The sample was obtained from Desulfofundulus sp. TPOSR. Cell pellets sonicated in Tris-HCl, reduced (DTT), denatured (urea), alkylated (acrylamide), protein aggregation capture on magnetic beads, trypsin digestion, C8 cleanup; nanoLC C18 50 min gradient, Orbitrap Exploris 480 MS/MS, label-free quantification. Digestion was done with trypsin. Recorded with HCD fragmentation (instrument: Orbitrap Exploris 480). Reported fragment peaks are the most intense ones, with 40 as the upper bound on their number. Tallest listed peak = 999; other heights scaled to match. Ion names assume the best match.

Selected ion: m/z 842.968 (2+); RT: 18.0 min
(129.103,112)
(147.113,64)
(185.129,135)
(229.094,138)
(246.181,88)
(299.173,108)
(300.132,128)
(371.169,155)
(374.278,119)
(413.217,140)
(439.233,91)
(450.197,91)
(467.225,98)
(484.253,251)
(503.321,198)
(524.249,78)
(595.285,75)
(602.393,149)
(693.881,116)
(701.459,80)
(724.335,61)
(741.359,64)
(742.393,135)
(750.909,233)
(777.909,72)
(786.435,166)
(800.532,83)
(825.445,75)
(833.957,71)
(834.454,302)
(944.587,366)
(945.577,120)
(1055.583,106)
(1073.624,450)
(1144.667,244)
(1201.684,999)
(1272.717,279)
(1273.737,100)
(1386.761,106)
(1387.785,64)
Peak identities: 1201.684: y12, 1073.624: y10, 944.587: y9, 834.454: p-NH3^2, 1272.717: y13, 484.253: b5, 1144.667: y11, 750.909: y15^2, 503.321: y4, 786.435: y16^2, 371.169: internal ANNA, 602.393: y5, 413.217: b4, 229.094: internal NN, 742.393: y15-NH3^2, 185.129: b2, 300.132: internal ANN, 374.278: y3, 693.881: y14^2, 129.103: y1-H2O, 299.173: b3, 1386.761: y14, 467.225: b5-NH3, 246.181: y2, 800.532: y7, 701.459: y6, 524.249: b6-NH3, 595.285: b7-NH3, 777.909: y16-NH3^2, 833.957: p-H2O^2, 741.359: b8, 147.113: y1, 724.335: b8-NH3
Best match: IANNAGAEGSVVVEKVK
Certainty: very high
Calculated monoisotopic mass: 1683.9155 Da
Bonds covered: 15 of 16
From protein: Chaperonin GroEL (groEL, A0A1M6E6S5)
Position in protein: 453-469
Observed mass: 1683.921 Da
Cleavage: one end was not made by the enzyme